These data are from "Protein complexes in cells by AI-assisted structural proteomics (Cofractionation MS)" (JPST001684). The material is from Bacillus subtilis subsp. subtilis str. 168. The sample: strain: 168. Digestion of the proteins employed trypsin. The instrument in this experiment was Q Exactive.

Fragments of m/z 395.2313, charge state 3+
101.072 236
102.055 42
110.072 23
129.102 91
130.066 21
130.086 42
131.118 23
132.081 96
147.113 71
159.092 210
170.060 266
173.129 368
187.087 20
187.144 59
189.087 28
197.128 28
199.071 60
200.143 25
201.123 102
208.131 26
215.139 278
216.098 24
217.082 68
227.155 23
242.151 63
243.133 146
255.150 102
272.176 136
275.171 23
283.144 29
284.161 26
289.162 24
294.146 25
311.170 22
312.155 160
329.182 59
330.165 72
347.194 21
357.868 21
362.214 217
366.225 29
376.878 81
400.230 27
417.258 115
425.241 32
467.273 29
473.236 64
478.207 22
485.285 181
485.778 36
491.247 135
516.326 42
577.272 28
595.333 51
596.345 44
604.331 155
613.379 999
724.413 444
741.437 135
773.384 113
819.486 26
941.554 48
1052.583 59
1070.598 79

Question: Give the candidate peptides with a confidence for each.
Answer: IESIQPVNRK
Match confidence: 99%

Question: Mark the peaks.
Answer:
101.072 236 imm. Q
102.055 42 imm. E
110.072 23 ?
129.102 91 y1-H2O
130.066 21 ?
130.086 42 y1-NH3
131.118 23 ?
132.081 96 ?
147.113 71 y1
159.092 210 ?
170.060 266 ?
173.129 368 internal SI-CO
187.087 20 ?
187.144 59 ?
189.087 28 internal ES-CO
197.128 28 internal PV
199.071 60 internal ES-H2O
200.143 25 ?
201.123 102 internal SI
208.131 26 ?
215.139 278 a2
216.098 24 ?
217.082 68 internal ES
227.155 23 ?
242.151 63 internal IQ
243.133 146 b2
255.150 102 ?
272.176 136 ?
275.171 23 ?
283.144 29 ?
284.161 26 ?
289.162 24 ?
294.146 25 ?
311.170 22 internal PVN
312.155 160 b3-H2O
329.182 59 internal SIQ
330.165 72 b3
347.194 21 ?
357.868 21 ?
362.214 217 ?
366.225 29 ?
376.878 81 ?
400.230 27 y3-NH3
417.258 115 y3
425.241 32 b4-H2O
467.273 29 internal PVNR
473.236 64 ?
478.207 22 ?
485.285 181 ?
485.778 36 ?
491.247 135 ?
516.326 42 y4
577.272 28 ?
595.333 51 ?
596.345 44 ?
604.331 155 ?
613.379 999 y5
724.413 444 y6-NH3
741.437 135 y6
773.384 113 ?
819.486 26 ?
941.554 48 y8
1052.583 59 y9-H2O
1070.598 79 y9